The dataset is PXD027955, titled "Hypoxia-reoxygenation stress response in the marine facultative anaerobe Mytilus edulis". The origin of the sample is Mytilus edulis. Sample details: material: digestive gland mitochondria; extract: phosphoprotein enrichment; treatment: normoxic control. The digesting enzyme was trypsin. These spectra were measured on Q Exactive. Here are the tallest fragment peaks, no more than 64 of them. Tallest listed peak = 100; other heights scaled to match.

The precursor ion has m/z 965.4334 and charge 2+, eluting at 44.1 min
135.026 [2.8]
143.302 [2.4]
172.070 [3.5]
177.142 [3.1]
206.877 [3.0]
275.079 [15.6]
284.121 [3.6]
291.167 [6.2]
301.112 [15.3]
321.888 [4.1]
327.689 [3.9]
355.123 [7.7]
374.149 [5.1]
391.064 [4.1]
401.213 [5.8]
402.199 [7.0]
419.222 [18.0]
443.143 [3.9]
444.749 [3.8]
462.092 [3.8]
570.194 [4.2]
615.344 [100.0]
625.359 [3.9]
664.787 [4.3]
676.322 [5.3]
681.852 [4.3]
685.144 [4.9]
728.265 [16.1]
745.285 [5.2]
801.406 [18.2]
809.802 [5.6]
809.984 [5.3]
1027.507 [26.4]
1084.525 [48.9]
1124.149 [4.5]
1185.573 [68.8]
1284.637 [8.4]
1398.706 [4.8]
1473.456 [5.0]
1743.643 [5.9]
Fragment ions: y3 +GSK at 291.167; y4 +Q at 419.222; y6 +PV at 615.344; y8 +GE at 801.406; y10 +PE at 1027.507; y11 +G at 1084.525; y12 +T at 1185.573; y13 +V at 1284.637; b2 +GN at 172.070; b3 +E at 301.112; b7 at 745.285; y4-18 at 401.213; y4-17 at 402.199; b4-17 at 355.123; b7-17 at 728.265; C(+57.02)N internal at 275.079; GPE internal at 284.121; C(+57.02)NV internal at 374.149
Putative peptide: GNEAC(+57.02)NVTGPEGEPVQGSK
Match probability: 99%
Modified residues: carbamidomethylation on C5 | Molecular formula: C77H124N24O32S | Monoisotopic mass: 1928.8534 Da | Mass error: -0.6 ppm | Share of listed intensity explained: 80% | Backbone bonds with an ion: 10 of 18 | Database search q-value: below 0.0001 | Species: Mytilus edulis | Residues whose order the peaks leave open: G1-N2, A4-N6, P10-E11, G12-E13, P14-V15, G17-K19